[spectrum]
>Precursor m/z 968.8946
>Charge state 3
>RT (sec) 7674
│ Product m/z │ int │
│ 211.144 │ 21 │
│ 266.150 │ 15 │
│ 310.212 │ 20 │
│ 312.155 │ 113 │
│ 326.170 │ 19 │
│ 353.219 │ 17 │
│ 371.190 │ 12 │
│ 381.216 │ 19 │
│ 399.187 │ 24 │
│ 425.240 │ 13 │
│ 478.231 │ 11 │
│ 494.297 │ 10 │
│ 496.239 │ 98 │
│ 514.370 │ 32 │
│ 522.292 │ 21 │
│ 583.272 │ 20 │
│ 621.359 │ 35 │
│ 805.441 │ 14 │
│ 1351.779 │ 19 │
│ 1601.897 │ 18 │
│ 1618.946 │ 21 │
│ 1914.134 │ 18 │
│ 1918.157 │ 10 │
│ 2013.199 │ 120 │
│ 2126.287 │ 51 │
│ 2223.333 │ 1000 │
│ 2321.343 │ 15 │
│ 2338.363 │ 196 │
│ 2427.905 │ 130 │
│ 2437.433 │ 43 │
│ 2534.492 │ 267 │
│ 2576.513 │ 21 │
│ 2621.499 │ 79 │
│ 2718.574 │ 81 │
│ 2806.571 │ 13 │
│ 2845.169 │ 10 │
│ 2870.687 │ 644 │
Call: VSPSPVDPIVPVVPIGPPPAGFRDILLR (90%)
Elemental formula: C137H222N34O35; Share of listed intensity explained: 72%; Backbone bonds with an ion: 12 of 27; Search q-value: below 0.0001; Protein: Pyruvate carboxylase, mitochondrial (Pc, P52873); Protein positions: 520-547; Protein's organism: Rattus norvegicus; Measured neutral mass: 2903.662 Da
Fragment assignments:
| m/z | ion |
|---|---|
| 211.144 | int. PI |
| 266.150 | b3-H2O |
| 310.212 | int. PIV |
| 312.155 | int. PVD |
| 326.170 | int. DPI |
| 371.190 | b4 |
| 381.216 | int. PSPV |
| 399.187 | int. SPVD |
| 425.240 | int. VDPI |
| 496.239 | int. PSPVD |
| 514.370 | y4 |
| 522.292 | int. PVDPI |
| 621.359 | int. PVDPIV |
| 1351.779 | y12 |
| 1618.946 | y15 |
| 1914.134 | y18 |
| 2013.199 | y19 |
| 2126.287 | y20 |
| 2223.333 | y21 |
| 2321.343 | y22-NH3 |
| 2338.363 | y22 |
| 2437.433 | y23 |
| 2534.492 | y24 |
| 2621.499 | y25 |
| 2718.574 | y26 |

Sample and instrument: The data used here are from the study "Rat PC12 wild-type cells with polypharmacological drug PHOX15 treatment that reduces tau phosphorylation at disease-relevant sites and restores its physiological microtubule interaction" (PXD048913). The sample is from Rattus norvegicus. Digestion enzyme: trypsin. Instrument of acquisition: Q Exactive.